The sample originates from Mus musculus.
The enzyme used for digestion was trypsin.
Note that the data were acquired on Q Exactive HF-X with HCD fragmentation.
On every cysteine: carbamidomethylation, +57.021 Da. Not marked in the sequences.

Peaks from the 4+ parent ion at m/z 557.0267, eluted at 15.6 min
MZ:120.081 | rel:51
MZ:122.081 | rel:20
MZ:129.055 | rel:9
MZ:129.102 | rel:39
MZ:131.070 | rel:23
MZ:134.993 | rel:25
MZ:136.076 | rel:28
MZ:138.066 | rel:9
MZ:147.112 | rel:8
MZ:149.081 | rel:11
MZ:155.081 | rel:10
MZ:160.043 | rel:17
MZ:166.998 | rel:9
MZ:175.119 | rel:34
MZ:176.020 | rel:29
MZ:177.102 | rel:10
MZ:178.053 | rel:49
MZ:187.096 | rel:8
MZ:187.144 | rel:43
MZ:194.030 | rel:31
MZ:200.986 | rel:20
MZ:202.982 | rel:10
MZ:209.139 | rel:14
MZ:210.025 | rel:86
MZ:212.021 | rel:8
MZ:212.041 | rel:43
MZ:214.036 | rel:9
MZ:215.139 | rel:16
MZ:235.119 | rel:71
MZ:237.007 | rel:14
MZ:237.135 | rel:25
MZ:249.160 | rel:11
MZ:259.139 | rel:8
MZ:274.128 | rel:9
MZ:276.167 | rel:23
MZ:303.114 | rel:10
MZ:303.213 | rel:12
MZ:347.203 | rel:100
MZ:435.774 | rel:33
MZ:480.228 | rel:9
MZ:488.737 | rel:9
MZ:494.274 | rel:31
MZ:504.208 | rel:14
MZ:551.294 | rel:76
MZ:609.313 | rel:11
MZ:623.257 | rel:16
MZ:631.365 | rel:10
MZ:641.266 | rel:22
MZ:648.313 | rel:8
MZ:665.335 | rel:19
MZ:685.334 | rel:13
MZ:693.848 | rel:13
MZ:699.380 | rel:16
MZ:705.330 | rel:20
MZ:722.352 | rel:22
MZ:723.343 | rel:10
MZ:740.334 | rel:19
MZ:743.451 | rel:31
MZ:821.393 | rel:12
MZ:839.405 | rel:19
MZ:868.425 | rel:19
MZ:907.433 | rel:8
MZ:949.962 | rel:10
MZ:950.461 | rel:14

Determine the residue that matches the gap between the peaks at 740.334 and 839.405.
With a residue mass of 99.068, valine (V) matches the gap of 99.071.

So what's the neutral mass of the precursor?
Applying (m/z − 1.00728) × 4 yields 2224.078 Da.

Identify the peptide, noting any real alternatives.
HPGSFDVVHVKDANGNGFATR - almost certain

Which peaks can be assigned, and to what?
m/z 175.119: y1
m/z 276.167: y2
m/z 347.203: y3
m/z 494.274: y4
m/z 551.294: y5
m/z 665.335: y6
m/z 722.352: y7
m/z 907.433: y9
m/z 693.848: y13²⁺
m/z 235.119: b2
m/z 641.266: b6
m/z 740.334: b7
m/z 839.405: b8
m/z 488.737: b9²⁺
m/z 259.139: y2-NH3
m/z 648.313: y6-NH3
m/z 705.330: y7-NH3
m/z 685.334: y13-NH3²⁺
m/z 274.128: b3-H2O
m/z 623.257: b6-H2O
m/z 821.393: b8-H2O
m/z 155.081: int(PG)
m/z 209.139: int(VH-CO)
m/z 237.135: int(VH)
m/z 504.208: int(PGSFD)
m/z 120.081: F immonium

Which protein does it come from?
40S ribosomal protein S4 (Rps4l, Q3V1Z5), residues 201 to 221.